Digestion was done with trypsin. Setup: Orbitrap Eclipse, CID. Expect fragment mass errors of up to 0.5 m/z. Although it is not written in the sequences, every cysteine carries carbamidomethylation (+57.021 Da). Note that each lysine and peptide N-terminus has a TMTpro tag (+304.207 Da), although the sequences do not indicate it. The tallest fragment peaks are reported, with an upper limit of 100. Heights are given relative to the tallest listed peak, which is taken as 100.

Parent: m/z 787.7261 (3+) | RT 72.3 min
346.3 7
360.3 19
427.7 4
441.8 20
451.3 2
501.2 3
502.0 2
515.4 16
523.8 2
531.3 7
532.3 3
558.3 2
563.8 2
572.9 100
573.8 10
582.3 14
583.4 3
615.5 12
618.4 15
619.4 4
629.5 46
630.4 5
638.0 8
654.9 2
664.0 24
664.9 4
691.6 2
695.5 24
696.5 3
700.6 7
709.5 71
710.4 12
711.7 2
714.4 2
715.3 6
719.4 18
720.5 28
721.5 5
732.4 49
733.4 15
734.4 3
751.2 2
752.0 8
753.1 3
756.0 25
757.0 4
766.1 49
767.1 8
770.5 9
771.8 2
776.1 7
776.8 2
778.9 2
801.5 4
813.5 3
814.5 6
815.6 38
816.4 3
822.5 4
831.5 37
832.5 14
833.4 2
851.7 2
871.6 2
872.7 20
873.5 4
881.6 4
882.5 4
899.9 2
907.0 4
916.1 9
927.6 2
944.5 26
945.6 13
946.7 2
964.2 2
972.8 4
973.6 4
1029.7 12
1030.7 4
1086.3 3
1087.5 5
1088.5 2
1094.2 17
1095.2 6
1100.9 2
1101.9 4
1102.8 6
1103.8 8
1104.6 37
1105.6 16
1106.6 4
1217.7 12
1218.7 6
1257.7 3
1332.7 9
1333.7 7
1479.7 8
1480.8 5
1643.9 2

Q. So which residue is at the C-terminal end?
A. Residue: arginine (R).

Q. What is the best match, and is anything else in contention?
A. GYGHYFDLCLVNSNLER [99%]

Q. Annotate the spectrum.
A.
360.3: b4++
441.8: b5++
515.4: b6++
531.3: y4+
532.3: y4+ isotope
572.9: b7++
582.3: b3+
583.4: b3+ isotope
618.4: y5+
619.4: y5+ isotope
629.5: b8++
709.5: b9++
714.4: y6-H2O+
715.3: y6-NH3+
719.4: b4+
732.4: y6+
733.4: y6+ isotope
766.1: b10++
814.5: y7-NH3+
815.6: b11++
831.5: y7+
832.5: y7+ isotope
872.7: b12++
882.5: b5+
916.1: b13++
944.5: y8+
945.6: y8+ isotope
1029.7: b15++
1087.5: y9-NH3+
1088.5: y9-NH3+ isotope
1094.2: b16++
1104.6: y9+
1105.6: y9+ isotope
1217.7: y10+
1218.7: y10+ isotope
1257.7: b8+
1332.7: y11+
1333.7: y11+ isotope
1479.7: y12+
1480.8: y12+ isotope

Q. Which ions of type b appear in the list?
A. b3, b4, b5, b6, b7, b8, b9, b10, b11, b12, b13, b15 and b16.

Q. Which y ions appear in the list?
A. y4, y5, y6, y7, y8, y9, y10, y11 and y12.

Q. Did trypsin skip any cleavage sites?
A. No missed cleavages.

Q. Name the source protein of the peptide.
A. MAGUK p55 subfamily member 2 (MPP2, Q14168), residues 535 to 551.